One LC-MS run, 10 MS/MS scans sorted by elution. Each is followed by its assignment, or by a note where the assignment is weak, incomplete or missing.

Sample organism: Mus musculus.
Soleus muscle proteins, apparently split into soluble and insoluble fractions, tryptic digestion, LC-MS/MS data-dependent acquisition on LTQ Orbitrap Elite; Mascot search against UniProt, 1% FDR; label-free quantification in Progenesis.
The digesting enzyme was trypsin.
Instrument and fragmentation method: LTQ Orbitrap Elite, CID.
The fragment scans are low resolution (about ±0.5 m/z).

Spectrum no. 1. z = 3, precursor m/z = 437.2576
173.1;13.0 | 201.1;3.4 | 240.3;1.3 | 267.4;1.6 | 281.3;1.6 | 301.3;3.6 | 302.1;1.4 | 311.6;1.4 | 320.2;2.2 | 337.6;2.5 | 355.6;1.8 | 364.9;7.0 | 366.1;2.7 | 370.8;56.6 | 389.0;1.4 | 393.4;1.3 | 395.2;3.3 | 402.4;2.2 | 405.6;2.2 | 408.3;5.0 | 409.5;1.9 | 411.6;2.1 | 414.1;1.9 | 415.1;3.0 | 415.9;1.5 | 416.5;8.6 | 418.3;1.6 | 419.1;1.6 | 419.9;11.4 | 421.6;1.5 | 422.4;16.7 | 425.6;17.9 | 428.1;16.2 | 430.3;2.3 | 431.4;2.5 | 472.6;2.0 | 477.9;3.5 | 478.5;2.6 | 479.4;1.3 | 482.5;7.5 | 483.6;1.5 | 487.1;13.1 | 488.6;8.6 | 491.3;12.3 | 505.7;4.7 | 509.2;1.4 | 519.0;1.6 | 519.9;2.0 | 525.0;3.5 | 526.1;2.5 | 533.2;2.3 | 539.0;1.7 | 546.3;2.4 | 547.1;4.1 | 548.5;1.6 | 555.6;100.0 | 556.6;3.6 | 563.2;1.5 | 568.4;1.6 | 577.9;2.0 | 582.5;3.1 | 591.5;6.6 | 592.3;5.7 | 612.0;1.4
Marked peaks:
  416.5 y3
  422.4 y6^2
  487.1 y7^2
  555.6 y8^2
  370.8 y8^3
  201.1 b2
  582.5 b9^2
  320.2 b3-18
  173.1 a2
Match: SIHELEK[Carbamidomethyl]IRK, probability 0.65 / SIHELE[Carbamidomethyl]KIRK, probability 0.05 / another sequence or form, probability 0.30
Observed mass: 1308.751 Da

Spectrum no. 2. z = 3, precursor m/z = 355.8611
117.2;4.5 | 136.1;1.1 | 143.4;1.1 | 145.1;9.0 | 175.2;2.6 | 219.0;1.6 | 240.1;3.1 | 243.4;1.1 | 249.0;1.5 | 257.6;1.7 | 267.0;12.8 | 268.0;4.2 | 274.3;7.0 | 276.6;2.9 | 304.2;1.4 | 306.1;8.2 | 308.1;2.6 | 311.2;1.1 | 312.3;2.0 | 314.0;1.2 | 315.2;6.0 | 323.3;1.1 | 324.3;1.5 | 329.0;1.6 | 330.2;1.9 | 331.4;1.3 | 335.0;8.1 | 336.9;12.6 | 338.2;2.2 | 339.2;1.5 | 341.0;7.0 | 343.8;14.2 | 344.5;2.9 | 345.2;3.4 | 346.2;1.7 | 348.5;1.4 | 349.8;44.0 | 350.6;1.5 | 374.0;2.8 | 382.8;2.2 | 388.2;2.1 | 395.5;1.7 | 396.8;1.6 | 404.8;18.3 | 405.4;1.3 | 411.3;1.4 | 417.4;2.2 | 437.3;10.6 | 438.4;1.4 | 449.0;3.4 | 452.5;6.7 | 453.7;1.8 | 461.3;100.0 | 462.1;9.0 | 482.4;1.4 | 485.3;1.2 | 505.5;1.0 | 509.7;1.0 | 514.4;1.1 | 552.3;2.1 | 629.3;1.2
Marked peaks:
  175.2 y1
  274.3 y2
  437.3 y3
  552.3 y4
  312.3 y5^2
  404.8 y6^2
  461.3 y7^2
  336.9 y8^3
  145.1 b2
  315.2 b6^2
  240.1 b3-18
  306.1 b6-18^2
  117.2 a2
  349.8 p-18^3
  438.4 y3 iso1
Match: GSLK[Carbamidomethyl]ADYVR, probability 0.75 / another sequence or form, probability 0.25
Observed mass: 1064.561 Da

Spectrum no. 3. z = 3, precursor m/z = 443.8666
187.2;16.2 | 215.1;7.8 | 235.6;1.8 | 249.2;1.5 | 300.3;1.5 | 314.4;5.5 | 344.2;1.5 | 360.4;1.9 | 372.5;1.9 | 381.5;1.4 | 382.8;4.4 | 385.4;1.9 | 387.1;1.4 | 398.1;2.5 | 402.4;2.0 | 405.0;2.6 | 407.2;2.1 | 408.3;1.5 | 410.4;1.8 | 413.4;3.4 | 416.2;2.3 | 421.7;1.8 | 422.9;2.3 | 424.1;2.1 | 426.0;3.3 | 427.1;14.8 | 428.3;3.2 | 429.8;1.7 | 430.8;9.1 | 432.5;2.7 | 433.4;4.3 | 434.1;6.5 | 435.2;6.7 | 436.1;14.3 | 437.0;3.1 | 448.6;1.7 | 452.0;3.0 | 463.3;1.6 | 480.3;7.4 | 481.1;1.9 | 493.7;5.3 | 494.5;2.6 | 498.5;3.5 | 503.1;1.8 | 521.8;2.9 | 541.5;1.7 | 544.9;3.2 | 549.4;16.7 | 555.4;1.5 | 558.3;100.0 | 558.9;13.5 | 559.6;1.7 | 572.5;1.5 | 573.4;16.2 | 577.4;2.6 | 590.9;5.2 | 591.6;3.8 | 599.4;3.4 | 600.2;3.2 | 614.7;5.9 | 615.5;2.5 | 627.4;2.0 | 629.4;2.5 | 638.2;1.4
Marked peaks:
  436.1 y6^2
  558.3 y8^2
  215.1 b2
  549.4 y8-18^2
  187.2 a2
Match: TLEDQMNEH[Carbamidomethyl]R, probability 0.35 / TLEDQM[Carbamidomethyl]NEHR, probability 0.15 / TLEDQMNE[Carbamidomethyl]HR, probability 0.15 / TLED[Carbamidomethyl]QMNEHR, probability 0.05 / another sequence or form, probability 0.30
Observed mass: 1328.578 Da

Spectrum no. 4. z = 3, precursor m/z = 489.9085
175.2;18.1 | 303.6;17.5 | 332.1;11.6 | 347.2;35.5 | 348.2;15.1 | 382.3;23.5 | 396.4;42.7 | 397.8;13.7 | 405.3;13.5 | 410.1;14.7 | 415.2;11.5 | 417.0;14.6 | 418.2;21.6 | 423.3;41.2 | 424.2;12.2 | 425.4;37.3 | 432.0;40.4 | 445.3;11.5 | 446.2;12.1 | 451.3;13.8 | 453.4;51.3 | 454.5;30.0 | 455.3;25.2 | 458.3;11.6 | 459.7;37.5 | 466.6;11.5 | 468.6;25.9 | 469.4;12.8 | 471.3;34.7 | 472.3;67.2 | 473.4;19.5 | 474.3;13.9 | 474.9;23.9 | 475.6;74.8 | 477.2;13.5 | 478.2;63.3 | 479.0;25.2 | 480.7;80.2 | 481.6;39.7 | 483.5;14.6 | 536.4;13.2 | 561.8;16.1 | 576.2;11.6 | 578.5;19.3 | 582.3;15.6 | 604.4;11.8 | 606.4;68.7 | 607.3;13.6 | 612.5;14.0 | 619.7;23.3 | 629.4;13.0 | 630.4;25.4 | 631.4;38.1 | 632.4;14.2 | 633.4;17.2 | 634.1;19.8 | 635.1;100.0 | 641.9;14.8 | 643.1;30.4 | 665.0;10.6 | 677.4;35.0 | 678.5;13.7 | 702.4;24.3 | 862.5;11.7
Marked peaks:
  175.2 y1
  347.2 y3
  606.4 y5
  677.4 y6
  578.5 y10^2
  635.1 y11^2
  862.5 b8
  432.0 b8^2
  458.3 y4-17
  536.4 a5
  607.3 y5 iso1
Match: AQINHNIAMQN[Deamidated]GR, probability 0.98
Elemental formula: C59H98N22O20S | Monoisotopic mass: 1466.7048 Da | Mass error: -0.8 ppm | Taxon: Mus musculus | Observed mass: 1466.704 Da

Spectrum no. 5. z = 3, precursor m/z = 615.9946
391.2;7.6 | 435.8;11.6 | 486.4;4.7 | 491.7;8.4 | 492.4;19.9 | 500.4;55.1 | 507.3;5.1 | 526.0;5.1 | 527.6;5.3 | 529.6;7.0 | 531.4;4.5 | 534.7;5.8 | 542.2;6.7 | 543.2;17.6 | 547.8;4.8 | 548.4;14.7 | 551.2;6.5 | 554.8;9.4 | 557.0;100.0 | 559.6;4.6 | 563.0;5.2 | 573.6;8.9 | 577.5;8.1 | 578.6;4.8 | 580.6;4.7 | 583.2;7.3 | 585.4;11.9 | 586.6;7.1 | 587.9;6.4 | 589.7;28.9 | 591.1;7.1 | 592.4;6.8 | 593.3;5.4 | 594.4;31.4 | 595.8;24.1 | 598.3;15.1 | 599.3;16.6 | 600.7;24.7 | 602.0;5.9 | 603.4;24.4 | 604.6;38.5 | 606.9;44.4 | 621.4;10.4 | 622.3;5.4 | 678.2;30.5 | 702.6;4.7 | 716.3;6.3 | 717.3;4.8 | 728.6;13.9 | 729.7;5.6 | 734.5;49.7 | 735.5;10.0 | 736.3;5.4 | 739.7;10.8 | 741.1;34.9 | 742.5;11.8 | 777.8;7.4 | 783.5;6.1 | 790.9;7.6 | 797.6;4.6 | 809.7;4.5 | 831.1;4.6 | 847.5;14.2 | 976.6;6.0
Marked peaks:
  492.4 y4
  621.4 y5
  734.5 y6
  847.5 y7
  976.6 y8
  742.5 b6
  435.8 b7^2
  500.4 b8^2
  557.0 b9^2
  678.2 b11^2
  728.6 b12^2
  603.4 y5-18
  604.6 b10-18^2
  622.3 y5 iso1
  735.5 y6 iso1
Match: [Carbamidomethyl]-SRKLAEQELIETSER, probability 0.35 / SRK[Carbamidomethyl]LAEQELIETSER, probability 0.30 / SRKLAE[Carbamidomethyl]QELIETSER, probability 0.05 / another sequence or form, probability 0.30
Observed mass: 1844.962 Da

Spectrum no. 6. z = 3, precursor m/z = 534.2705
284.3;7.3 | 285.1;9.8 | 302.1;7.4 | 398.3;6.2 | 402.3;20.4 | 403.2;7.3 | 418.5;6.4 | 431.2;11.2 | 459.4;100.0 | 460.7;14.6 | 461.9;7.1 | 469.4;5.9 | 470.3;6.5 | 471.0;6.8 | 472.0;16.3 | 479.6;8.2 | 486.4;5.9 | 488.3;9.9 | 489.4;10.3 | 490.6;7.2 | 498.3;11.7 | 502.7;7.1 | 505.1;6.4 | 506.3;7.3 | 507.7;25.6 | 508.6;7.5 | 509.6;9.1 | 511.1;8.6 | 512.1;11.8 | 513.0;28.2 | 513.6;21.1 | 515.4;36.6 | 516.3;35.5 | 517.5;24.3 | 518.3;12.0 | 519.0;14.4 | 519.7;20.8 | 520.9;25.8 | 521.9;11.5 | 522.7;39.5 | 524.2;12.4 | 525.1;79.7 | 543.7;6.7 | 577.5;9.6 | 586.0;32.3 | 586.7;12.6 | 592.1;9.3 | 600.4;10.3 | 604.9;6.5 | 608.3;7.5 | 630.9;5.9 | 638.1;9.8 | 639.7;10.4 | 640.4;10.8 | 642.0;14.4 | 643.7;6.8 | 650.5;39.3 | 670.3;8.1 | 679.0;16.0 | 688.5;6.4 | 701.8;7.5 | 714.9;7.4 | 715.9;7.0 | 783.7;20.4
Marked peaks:
  402.3 y3
  515.4 y4
  472.0 y7^2
  586.0 y9^2
  650.5 y10^2
  714.9 y11^2
  302.1 b3
  431.2 b4
  543.7 b9^2
  600.4 b10^2
  498.3 y4-17
  403.2 y3 iso1
Match: DGEEIDK[Carbamidomethyl]NQINIR, probability 0.55 / DGEE[Carbamidomethyl]IDKNQINIR, probability 0.10 / another sequence or form, probability 0.35
Observed mass: 1599.790 Da

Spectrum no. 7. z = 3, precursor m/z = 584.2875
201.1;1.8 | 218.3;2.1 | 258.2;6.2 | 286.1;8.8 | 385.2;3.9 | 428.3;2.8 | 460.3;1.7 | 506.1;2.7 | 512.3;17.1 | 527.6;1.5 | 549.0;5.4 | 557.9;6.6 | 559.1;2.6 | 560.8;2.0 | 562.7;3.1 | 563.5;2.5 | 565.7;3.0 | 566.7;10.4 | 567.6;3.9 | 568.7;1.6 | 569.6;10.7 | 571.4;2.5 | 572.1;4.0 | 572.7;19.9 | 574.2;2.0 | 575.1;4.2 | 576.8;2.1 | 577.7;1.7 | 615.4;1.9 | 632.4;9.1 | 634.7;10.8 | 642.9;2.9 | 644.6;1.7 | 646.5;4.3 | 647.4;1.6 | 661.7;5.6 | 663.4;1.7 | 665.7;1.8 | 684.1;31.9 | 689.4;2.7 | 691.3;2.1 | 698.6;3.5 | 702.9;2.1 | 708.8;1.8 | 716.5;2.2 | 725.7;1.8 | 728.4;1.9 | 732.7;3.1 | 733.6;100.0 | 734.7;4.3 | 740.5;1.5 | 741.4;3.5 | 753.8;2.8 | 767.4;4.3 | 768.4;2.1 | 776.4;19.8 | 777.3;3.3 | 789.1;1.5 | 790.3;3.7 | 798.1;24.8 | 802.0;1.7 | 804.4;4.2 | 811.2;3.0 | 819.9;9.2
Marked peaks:
  632.4 y12^2
  689.4 y14^2
  286.1 b2
  258.2 a2
Match: ERSGGM[Oxidation]DAVQTVTGGLR with an M+1 precursor, probability 0.35 / ERSGGM[Oxidation]DAVQ[Deamidated]TVTGGLR, probability 0.15 / another sequence or form, probability 0.50
Observed mass: 1749.841 Da (M+1 peak)

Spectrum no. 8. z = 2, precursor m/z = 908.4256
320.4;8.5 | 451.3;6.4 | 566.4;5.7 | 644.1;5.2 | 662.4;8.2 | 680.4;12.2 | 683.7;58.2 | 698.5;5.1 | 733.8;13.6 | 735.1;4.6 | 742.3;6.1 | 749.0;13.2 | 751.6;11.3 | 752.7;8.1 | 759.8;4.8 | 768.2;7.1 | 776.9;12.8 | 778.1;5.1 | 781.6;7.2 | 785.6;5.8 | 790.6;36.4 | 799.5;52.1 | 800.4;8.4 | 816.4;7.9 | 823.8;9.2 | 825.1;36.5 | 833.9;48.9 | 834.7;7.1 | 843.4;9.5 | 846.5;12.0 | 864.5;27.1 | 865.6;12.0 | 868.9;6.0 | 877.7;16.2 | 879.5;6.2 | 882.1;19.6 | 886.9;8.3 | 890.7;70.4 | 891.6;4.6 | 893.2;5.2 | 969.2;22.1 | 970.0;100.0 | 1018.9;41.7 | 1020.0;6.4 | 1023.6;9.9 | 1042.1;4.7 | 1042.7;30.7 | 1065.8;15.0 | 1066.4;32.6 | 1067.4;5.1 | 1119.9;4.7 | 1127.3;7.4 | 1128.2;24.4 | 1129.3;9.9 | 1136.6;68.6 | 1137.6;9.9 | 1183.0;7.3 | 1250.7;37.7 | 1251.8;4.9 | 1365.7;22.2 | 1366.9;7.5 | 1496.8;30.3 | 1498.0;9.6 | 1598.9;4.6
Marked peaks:
  320.4 y3
  451.3 y4
  566.4 y5
  680.4 y6
  864.5 y8
  644.1 y11^2
  816.4 y14^2
  1023.6 b9
  1136.6 b10
  1250.7 b11
  1365.7 b12
  683.7 b12^2
  1496.8 b13
  749.0 b13^2
  799.5 b14^2
  662.4 y6-18
  846.5 y8-18
  865.6 y8 iso1
  1137.6 b10 iso1
  1251.8 b11 iso1
  1366.9 b12 iso1
Match: AISEELDH[Carbamidomethyl]ALNDMTSI, probability 0.30 / [Carbamidomethyl]-AISEELDHALNDMTSI, probability 0.10 / AISEE[Carbamidomethyl]LDHALNDMTSI, probability 0.10 / AISEELD[Carbamidomethyl]HALNDMTSI, probability 0.10 / another sequence or form, probability 0.40
Observed mass: 1814.837 Da

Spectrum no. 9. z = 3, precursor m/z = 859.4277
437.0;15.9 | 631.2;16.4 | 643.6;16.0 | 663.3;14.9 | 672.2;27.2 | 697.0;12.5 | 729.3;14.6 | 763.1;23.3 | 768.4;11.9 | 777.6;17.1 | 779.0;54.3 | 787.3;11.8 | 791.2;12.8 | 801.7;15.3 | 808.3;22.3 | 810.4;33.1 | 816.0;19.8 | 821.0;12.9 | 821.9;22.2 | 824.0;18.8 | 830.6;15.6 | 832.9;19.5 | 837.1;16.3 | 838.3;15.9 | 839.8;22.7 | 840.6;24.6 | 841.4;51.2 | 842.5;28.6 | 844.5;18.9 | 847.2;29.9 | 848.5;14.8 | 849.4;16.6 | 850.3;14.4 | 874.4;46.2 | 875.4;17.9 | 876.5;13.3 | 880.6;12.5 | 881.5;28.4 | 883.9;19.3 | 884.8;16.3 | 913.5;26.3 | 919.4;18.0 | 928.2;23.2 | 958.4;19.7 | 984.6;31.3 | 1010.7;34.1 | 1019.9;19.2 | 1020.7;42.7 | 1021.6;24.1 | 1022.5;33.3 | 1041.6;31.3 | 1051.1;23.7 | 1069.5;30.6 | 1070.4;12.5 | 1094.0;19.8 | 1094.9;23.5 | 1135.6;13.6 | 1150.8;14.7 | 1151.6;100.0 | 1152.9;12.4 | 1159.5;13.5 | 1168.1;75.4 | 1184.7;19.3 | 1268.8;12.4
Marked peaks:
  437.0 y3
  663.3 y5
  810.4 y6
  881.5 y7
  1010.7 y8
  643.6 y10^2
  958.4 y15^2
  1022.5 y16^2
  919.4 b7
  848.5 b13^2
  883.9 b14^2
Match: [Carbamidomethyl]-IEFSKEQQEDFKEAFLLFDR, probability 0.30 / IEFSK[Carbamidomethyl]EQQEDFKEAFLLFDR, probability 0.25 / IEFSKEQQEDFK[Carbamidomethyl]EAFLLFDR, probability 0.05 / another sequence or form, probability 0.40
Observed mass: 2575.261 Da

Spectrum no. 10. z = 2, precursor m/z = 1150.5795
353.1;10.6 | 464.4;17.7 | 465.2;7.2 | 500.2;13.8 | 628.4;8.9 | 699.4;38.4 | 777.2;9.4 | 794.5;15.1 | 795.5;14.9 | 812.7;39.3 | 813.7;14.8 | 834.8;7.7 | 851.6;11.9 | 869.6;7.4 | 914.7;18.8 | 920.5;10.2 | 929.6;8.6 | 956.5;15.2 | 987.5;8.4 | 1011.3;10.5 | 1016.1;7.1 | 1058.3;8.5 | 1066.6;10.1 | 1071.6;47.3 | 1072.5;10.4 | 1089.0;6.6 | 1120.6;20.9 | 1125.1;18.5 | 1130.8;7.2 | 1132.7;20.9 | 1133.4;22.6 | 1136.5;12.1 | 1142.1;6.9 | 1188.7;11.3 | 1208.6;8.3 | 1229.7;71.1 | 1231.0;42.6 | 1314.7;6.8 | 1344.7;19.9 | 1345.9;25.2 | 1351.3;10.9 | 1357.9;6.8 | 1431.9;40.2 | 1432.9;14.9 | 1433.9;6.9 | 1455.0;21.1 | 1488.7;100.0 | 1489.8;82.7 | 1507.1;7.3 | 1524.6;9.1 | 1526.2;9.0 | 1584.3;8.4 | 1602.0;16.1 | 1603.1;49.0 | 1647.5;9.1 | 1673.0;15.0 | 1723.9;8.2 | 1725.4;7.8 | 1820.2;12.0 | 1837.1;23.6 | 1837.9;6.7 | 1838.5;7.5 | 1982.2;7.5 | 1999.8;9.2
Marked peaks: no assignments
Match: unknown
Observed mass: 2299.144 Da